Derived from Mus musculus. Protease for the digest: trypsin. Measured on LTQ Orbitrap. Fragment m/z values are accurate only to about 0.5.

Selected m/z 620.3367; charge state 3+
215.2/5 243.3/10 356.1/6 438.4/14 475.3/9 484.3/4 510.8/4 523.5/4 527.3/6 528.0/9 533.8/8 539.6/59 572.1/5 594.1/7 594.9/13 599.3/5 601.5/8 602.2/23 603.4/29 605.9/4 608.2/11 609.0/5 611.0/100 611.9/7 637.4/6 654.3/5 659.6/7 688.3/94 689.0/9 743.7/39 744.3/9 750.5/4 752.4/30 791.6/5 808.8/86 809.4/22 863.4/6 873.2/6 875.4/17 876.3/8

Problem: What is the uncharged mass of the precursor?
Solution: From (m/z − 1.00728) × 3 we get 1857.988 Da.

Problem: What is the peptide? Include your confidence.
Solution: LELQGIQGAVDHAAAFGR[Label:13C(6)]
Probability correct: 0.99

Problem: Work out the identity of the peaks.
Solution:
ion	m/z
a2	215.2
b2	243.3
b3	356.1
y4-H2O	438.4
y9^2	475.3
b4	484.3
y10^2	510.8
y5	527.3
y11^2	539.6
y12^2	603.4
b6-NH3	637.4
b6	654.3
y14^2	688.3
y15^2	752.4
y16^2	808.8

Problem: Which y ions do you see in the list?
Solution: y5, y9, y10, y11, y12, y14, y15 and y16.

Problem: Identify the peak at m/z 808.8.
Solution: m/z 808.8 represents y16^2, namely the last 16 residues (LQGIQGAVDHAAAFGR), charge 2+.

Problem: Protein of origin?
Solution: Glyoxalase domain-containing protein 4 (Glod4, Q9CPV4), residues 184 to 201.

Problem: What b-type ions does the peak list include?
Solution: b2, b3, b4 and b6.